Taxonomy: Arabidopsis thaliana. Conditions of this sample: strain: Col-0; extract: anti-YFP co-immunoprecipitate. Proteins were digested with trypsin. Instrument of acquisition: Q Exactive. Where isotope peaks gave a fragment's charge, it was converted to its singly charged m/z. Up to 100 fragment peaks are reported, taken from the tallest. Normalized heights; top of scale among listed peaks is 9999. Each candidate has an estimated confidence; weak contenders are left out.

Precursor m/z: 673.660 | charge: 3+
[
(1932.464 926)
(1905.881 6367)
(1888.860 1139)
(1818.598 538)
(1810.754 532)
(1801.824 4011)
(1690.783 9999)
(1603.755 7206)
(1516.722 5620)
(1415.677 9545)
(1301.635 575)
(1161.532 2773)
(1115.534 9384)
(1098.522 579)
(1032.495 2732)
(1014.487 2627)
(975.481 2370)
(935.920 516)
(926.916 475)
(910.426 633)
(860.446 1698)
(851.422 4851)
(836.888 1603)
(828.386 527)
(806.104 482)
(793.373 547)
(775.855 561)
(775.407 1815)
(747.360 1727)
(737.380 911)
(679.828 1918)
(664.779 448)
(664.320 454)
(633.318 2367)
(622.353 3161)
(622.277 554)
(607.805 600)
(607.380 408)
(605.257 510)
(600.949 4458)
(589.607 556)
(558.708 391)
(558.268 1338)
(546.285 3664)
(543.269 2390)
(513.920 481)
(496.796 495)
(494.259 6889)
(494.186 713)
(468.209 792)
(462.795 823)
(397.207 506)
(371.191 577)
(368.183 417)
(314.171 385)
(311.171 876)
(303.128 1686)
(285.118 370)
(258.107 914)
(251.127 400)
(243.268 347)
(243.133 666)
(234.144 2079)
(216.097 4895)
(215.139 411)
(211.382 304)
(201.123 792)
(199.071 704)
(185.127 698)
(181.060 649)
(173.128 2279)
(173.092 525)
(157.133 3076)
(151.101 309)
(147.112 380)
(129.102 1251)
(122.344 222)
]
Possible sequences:
1) ISQSSTGGSVTYNDKPYSK (confidence 0.99)
Elemental formula: C86H135N23O33 | Monoisotopic mass: 2017.9593 Da
Fragment assignments: y16 = 1690.783; y13 = 1415.677; y9 = 1115.534; y15 = 1603.755; y4 = 494.259; y18 = 1905.881; y14 = 1516.722; internal SQ = 216.097; y7 = 851.422; y17-NH3 = 1801.824; y5 = 622.353; y8 = 1014.487; a2 = 173.128; y2 = 234.144; y12++ = 679.828; internal SQS = 303.128; y16-H2O++ = 836.888; y9++ = 558.268; y1-H2O = 129.102; y18-NH3 = 1888.860; y6 = 737.380; b3-H2O = 311.171; b2 = 201.123; internal TYND = 494.186; y10++ = 607.805; y11 = 1301.635; y15-H2O++ = 793.373; y3 = 397.207; y1 = 147.112; internal SQS-H2O = 285.118